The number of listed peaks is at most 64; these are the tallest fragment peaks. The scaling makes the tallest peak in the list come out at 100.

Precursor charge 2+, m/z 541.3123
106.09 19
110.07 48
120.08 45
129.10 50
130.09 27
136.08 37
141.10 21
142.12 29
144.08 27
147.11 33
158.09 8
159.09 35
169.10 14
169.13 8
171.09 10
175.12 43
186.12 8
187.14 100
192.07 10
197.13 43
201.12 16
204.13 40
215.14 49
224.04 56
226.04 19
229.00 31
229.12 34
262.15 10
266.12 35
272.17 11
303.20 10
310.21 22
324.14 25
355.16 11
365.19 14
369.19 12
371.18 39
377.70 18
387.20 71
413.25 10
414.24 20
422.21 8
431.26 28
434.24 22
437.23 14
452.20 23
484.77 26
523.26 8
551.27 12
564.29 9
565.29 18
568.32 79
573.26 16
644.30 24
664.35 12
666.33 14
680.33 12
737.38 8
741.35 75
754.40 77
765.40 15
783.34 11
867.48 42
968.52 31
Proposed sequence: ITLWHQVGK
Estimated confidence: almost certain, 98%
Next best: -
Modified residues: none
Elemental formula: C51H80N14O12
Calculated monoisotopic mass: 1080.6080 Da
Explained intensity: 56%
Bond coverage: 8 of 8
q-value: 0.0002
Peak assignments: imm. H 110.07, y1-H2O 129.10, y1-NH3 130.09, y1 147.11, imm. W 159.09, y2-H2O 186.12, a2 187.14, b2-H2O 197.13, y2 204.13, b2 215.14, internal HQ 266.12, y3 303.20, b3-H2O 310.21, internal WH 324.14, internal HQV 365.19, y6-NH3++ 369.19, y6++ 377.70, y4-H2O 413.25, y4-NH3 414.24, internal HQVG 422.21, y4 431.26, y7++ 434.24, internal LWH 437.23, internal WHQ 452.20, y8++ 484.77, internal WHQV 551.27, internal LWHQ 565.29, y5 568.32, y6 754.40, y7 867.48, y8 968.52

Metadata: Digested with trypsin. For these measurements the instrument was Q Exactive HF.